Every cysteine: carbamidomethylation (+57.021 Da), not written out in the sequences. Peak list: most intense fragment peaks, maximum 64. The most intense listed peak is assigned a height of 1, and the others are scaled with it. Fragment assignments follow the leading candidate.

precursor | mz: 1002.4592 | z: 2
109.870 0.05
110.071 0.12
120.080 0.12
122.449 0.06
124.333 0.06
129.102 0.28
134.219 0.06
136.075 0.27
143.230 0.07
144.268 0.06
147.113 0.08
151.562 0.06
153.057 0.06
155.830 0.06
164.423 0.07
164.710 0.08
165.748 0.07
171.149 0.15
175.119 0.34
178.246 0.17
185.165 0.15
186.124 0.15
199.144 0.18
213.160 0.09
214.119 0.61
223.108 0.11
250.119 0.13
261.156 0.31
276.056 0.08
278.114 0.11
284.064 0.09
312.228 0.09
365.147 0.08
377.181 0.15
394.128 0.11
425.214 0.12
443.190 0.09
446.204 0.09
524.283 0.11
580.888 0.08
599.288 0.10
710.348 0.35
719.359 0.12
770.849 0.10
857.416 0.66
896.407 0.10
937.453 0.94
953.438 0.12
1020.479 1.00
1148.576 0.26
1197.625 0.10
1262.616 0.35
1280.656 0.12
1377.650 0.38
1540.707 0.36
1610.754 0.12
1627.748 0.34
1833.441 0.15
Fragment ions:
  120.080 F immonium
  136.075 Y immonium
  175.119 y1
  186.124 a2
  214.119 b2
  250.119 int(NY-28)
  278.114 int(NY)
  365.147 int(NYS)
  377.181 b3
  425.214 y3
  446.204 b4-18
  524.283 y4
  710.348 y6
  857.416 y7
  1020.479 y8
  1148.576 y9
  1262.616 y10
  1377.650 y11
  1540.707 y12
  1627.748 y13
Likeliest peptide: VNYSYDNKYFGEVSYR - very high, 99%
Mass error: -1.1 ppm; Matched intensity: 55%; Bond coverage: 12 of 15; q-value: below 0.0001; Neutral mass: 2002.904 Da; Stretches of unproven order: V1-N2, G11-E12, S14-Y15

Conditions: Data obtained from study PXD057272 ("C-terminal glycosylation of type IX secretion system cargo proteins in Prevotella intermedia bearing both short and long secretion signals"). The sample was obtained from Prevotella intermedia ATCC 25611 = DSM 20706. Recorded for this sample: strain: ATCC 25611; medium: brain-heart infusion and tryptic soy broth with hemin, vitamin K and cysteine; time: 24 h growth. The peptides come from proteins digested with trypsin. MS/MS acquired on Orbitrap Fusion Lumos.